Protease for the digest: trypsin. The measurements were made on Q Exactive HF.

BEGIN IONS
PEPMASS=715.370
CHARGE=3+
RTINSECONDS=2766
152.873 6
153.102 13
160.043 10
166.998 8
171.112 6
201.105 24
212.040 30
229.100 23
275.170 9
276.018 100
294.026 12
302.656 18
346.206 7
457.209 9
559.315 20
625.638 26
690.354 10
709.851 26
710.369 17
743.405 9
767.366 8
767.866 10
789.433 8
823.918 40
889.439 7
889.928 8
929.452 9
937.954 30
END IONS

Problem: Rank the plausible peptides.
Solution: LGVPMLDGGSGQDKVMGGVAAGK
Estimated probability: 0.99

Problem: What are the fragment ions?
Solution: 823.918 y18++, 937.954 y20++, 625.638 y20+++, 709.851 y16++, 559.315 y7, 153.102 b2-H2O, 767.866 y17++ isotope, 690.354 y8, 457.209 int. PMLD, 275.170 y3, 929.452 y20-NH3++, 767.366 y17++, 789.433 y9, 346.206 y4, 889.439 y19++, 171.112 b2